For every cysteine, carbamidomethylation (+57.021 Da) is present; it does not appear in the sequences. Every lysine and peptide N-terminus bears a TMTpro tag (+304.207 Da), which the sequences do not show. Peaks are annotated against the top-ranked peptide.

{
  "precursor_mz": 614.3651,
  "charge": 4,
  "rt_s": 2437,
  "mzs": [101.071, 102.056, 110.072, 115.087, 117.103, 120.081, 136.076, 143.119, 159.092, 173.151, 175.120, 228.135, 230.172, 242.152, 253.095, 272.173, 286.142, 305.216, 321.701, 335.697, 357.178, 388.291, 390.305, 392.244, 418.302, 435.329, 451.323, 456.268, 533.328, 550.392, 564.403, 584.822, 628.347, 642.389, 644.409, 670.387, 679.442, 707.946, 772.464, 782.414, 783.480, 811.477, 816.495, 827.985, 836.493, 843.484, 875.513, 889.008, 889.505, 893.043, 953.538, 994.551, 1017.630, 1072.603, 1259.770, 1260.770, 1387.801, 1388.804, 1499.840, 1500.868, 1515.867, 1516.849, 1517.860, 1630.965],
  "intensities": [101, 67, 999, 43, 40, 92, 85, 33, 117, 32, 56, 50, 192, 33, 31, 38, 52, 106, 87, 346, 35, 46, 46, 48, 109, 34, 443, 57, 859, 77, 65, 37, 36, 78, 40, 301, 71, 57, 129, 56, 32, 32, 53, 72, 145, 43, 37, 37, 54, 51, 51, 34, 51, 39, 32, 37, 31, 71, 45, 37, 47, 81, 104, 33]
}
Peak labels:
101.071	imm. Q
102.056	imm. E
110.072	imm. H
228.135	int(QV)
242.152	int(LQ)
253.095	int(DH)
305.216	cleaved tag
335.697	b3 2+
357.178	int(EQV)
390.305	a1
392.244	b4 2+
418.302	b1
451.323	y1
456.268	b5 2+
533.328	b2
550.392	y2
584.822	b7 2+
642.389	a3
670.387	b3
707.946	y9 2+
772.464	y10 2+
783.480	b4
827.985	y11-NH3 2+
836.493	y11 2+
889.008	b12 2+
889.505	b12 2+ isotope
893.043	y12 2+
1017.630	y6
1516.849	b10-H2O
1517.860	b10-NH3
Rank 1: IDHLQEQLRPLEQVK
Conf.: 99%
Modifications: only the fixed ones
Formula: C97[13C]14H186N26[15N]4O31
Theoretical neutral mass: 2453.4251 Da
Precursor error: +2.5 ppm
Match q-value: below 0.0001
Taxon: Mus musculus
Order not fixed by the main ion series: L8-R9, P10-E12

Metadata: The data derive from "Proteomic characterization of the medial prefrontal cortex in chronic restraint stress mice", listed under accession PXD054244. The material is from Mus musculus. Sample details: material: medial prefrontal cortex. Peptides were generated by digestion with trypsin. Source instrument: Orbitrap Fusion Lumos.